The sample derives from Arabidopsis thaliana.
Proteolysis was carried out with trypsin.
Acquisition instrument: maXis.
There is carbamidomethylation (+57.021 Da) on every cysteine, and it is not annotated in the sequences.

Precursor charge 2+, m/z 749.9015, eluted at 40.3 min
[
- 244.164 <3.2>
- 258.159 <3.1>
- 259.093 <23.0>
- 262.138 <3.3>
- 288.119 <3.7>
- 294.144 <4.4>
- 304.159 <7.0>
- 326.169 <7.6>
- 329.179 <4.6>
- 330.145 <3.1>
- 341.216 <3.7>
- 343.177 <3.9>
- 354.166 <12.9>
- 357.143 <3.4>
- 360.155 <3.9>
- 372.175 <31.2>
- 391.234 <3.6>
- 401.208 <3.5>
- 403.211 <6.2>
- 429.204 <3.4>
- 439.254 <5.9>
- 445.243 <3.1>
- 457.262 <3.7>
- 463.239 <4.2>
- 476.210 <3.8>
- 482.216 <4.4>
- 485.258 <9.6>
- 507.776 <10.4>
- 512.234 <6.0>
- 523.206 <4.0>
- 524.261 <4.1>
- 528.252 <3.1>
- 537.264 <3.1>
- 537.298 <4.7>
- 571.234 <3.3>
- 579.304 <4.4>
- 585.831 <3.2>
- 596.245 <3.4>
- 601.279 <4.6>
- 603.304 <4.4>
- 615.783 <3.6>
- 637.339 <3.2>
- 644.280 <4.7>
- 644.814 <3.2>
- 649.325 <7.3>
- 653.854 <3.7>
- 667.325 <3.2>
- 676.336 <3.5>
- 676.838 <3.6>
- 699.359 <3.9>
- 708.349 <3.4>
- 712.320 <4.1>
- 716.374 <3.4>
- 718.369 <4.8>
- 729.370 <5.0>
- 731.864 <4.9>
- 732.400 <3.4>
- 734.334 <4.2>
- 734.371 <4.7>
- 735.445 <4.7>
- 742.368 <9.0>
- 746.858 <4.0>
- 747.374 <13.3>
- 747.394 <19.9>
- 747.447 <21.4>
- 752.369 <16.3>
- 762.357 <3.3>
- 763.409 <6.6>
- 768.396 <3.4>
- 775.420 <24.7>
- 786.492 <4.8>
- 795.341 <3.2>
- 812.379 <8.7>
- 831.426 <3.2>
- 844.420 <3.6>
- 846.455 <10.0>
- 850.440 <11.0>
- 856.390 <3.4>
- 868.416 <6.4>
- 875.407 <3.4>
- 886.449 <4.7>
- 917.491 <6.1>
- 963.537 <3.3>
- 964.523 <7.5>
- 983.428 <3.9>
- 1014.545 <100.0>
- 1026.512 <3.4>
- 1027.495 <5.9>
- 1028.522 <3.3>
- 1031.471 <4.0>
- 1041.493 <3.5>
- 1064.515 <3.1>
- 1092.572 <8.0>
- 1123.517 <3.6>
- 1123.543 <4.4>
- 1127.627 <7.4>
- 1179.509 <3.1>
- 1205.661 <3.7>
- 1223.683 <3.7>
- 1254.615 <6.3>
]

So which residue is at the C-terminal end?
That is lysine (K).

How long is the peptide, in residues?
14 amino acid residues.

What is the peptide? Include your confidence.
EEILPAAPVTTETK, probability 99%

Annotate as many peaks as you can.
1014.545: y10 | 372.175: b3 | 775.420: y7 | 259.093: b2 | 354.166: b3-H2O | 507.776: y10 2+ | 846.455: y8 | 485.258: b4 | 1127.627: y11 | 917.491: y9 | 579.304: y5 | 1223.683: y12-NH3 | 457.262: a4

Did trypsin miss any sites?
Zero missed sites.

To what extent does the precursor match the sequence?
Since the calculated m/z is 749.9036, the error works out to -2.8 ppm.